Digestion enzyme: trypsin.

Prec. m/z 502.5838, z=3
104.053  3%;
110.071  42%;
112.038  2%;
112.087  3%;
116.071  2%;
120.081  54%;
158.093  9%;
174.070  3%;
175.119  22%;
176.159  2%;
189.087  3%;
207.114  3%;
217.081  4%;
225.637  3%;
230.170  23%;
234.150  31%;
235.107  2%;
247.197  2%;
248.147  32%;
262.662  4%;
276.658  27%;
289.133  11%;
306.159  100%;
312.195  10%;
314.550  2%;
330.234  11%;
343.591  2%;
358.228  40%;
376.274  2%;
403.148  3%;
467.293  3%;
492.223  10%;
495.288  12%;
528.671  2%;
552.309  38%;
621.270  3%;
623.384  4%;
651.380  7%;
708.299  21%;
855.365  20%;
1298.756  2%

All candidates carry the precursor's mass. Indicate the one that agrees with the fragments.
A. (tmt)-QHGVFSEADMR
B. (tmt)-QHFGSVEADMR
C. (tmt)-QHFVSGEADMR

(A)
Totals of matched b and y ions: 12 for A, 7 for B and 7 for C.

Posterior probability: 0.99
Assignments: [(175.119, "y1"), (306.159, "y2"), (492.223, "y4"), (621.270, "y5"), (708.299, "y6"), (855.365, "y7"), (358.228, "b1"), (495.288, "b2"), (248.147, "b2^2"), (552.309, "b3"), (276.658, "b3^2"), (651.380, "b4"), (158.093, "y1-NH3"), (289.133, "y2-NH3"), (330.234, "a1"), (467.293, "a2"), (623.384, "a4"), (189.087, "int SE-CO"), (207.114, "int FS-CO"), (217.081, "int SE"), (235.107, "int FS"), (403.148, "int SEAD"), (104.053, "M immonium"), (110.071, "H immonium"), (112.087, "R-NH3 immonium"), (120.081, "F immonium"), (230.170, "intact tag")]